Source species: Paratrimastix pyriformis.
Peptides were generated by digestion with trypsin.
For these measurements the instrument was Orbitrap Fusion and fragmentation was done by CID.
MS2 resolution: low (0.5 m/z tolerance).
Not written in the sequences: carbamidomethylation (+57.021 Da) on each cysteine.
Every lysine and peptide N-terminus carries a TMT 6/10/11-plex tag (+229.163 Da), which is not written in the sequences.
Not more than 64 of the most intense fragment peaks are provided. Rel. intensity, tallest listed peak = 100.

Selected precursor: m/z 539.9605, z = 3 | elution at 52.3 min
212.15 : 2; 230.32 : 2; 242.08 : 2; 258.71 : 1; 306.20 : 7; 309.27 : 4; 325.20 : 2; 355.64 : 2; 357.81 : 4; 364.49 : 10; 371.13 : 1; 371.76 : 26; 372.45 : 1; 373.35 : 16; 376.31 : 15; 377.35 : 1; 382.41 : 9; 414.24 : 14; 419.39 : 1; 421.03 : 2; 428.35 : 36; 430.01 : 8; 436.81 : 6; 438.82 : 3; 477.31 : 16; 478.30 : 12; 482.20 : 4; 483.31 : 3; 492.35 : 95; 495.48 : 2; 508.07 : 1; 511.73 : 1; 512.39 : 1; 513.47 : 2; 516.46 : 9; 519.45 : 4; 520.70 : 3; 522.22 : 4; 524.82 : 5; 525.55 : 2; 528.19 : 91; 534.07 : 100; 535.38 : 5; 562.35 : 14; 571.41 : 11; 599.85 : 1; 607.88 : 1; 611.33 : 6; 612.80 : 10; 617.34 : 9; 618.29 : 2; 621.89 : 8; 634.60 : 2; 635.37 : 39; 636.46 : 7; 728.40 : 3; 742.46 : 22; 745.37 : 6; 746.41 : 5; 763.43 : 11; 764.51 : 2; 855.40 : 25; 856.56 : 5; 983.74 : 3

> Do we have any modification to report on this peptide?
No, none.

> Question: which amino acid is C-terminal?
That is lysine (K).

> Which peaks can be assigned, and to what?
376.31 -> y1, 477.31 -> y2, 635.37 -> y4, 763.43 -> y5, 382.41 -> y5(2+), 438.82 -> y6(2+), 482.20 -> b2, 611.33 -> b3, 306.20 -> b3(2+), 742.46 -> b4, 371.76 -> b4(2+), 855.40 -> b5, 428.35 -> b5(2+), 492.35 -> b6(2+), 571.41 -> b8(2+), 621.89 -> b9(2+), 617.34 -> y4-18, 373.35 -> y5-18(2+), 562.35 -> b8-18(2+), 612.80 -> b9-18(2+), 534.07 -> precursor-18(3+), 377.35 -> y1 isotope, 618.29 -> y4-18 isotope, 636.46 -> y4 isotope, 764.51 -> y5 isotope, 856.56 -> b5 isotope

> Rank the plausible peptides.
DHEMIQTGTK (confidence 99%)

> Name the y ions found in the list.
y1, y2, y4, y5 and y6.

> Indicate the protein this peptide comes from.
Poly polymerase and DNA-ligase zn-finger region family protein (PAPYR_144, A0ABQ8UUZ7), residues 165 to 174.